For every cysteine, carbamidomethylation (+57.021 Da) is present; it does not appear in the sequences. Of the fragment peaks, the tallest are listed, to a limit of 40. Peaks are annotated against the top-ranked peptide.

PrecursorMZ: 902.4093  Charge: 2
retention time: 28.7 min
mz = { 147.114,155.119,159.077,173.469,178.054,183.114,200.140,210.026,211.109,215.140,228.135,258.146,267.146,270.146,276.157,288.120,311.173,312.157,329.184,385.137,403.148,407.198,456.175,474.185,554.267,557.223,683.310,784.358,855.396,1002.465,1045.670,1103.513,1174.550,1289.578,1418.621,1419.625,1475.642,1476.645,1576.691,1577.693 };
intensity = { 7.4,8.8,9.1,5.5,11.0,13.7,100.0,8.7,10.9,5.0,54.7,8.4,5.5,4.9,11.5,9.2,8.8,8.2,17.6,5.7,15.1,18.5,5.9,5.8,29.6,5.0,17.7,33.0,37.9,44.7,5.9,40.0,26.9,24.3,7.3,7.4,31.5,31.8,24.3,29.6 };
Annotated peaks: y1 +K (147.11) | y2 +E (276.16) | y3 +M (407.20) | y4 +F (554.27) | y5 +E (683.31) | y6 +T (784.36) | y7 +A (855.40) | y8 +F (1002.47) | y9 +T (1103.51) | y10 +A (1174.55) | y11 +D (1289.58) | y12 +E (1418.62) | y13 +G (1475.64) | y14 +T (1576.69) | b2 +NL (228.14) | b3 +T (329.18) | y2-H2O (258.15) | b2-NH3 (211.11) | b3-H2O (311.17) | b3-NH3 (312.16) | a2 (200.14) | internal TG (159.08) | internal LT (215.14) | internal TGE (288.12) | internal TGED (403.15) | y12 isotope (1419.63) | y13 isotope (1476.65) | y14 isotope (1577.69)
Best match: NLTGEDATFATEFMEK 99%
Mods: none
Monoisotopic mass: 1802.8033 Da
Precursor mass error: +0.4 ppm
Precursor neutral mass: 1802.804 Da

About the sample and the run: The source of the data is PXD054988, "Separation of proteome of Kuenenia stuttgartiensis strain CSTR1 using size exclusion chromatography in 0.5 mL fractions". This one is from Candidatus Kuenenia stuttgartensis. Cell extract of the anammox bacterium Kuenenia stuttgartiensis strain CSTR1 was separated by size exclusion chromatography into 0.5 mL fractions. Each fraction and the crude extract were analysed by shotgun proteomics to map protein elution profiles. Experimental condition: run type: fraction series; strain: CSTR1; material: cell extract; extract: size exclusion fraction F3 (0.5 mL); fraction: F3. Proteolysis: trypsin. Mass spectrometer Orbitrap Fusion, fragmentation HCD.